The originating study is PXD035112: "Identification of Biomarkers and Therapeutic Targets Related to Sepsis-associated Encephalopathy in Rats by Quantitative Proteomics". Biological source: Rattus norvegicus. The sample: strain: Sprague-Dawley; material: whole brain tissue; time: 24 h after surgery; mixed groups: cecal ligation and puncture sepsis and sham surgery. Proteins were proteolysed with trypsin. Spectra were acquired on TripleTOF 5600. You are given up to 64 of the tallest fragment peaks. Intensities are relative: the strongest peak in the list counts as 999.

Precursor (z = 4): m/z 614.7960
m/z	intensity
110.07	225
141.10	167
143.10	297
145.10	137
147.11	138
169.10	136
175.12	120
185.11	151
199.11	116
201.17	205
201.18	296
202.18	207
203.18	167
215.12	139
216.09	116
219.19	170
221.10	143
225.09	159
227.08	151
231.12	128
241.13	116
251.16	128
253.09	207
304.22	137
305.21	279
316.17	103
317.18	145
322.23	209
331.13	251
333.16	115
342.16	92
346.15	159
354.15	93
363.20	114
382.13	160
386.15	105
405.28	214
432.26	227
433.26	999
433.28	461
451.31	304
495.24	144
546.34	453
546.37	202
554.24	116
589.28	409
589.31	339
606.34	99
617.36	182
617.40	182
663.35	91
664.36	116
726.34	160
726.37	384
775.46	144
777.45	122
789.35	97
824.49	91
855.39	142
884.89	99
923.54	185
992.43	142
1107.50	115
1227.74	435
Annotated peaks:
433.28: b1
589.31: y5
305.21: whole tag
110.07: imm. H
405.28: a1
617.40: b3
775.46: b5
855.39: y7
175.12: y1
554.24: y9^2
1107.50: y9
363.20: y3
884.89: y15^2
789.35: y13-NH3^2
Possible identities:
1. [iTRAQ8plex]-QLAASSQDMIDHEHPESTR | 0.90
Modified residues: an iTRAQ 8-plex tag on the N-terminus | Calculated monoisotopic mass: 2455.1705 Da | Mass error: -6.3 ppm | Cleavages seen: 9 of 18 | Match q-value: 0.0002 | From protein: Spectrin beta chain, non-erythrocytic 2 (Sptbn2, Q9QWN8) | Protein positions: 1646-1664 | Species: Rattus norvegicus | Order taken from the database: L2-A3, S6-I10, D11-H12, E13-H14, P15-E16, S17-T18